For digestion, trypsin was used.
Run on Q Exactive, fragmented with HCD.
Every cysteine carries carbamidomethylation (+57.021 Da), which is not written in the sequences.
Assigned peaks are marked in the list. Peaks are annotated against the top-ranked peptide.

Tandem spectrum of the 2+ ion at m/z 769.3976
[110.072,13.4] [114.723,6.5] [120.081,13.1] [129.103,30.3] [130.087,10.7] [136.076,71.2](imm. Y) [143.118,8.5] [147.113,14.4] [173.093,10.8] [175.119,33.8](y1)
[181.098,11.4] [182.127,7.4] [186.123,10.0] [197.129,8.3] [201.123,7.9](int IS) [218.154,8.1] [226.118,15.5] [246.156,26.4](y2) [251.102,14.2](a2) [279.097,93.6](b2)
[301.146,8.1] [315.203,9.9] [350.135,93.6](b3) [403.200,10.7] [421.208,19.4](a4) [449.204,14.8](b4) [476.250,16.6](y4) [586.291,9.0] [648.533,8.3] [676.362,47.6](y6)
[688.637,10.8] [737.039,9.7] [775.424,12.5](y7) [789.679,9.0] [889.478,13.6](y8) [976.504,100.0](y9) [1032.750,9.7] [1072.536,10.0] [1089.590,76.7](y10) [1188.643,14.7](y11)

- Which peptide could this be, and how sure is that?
  YDAVISNVTVTEAR [99%]

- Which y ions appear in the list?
  y1, y2, y4, y6, y7, y8, y9, y10 and y11.

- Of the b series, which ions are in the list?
  b2, b3 and b4.

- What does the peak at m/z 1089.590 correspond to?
  Peak at m/z 1089.590, assigned y10: the last 10 residues (ISNVTVTEAR), charge 1+.

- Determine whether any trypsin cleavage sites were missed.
  No.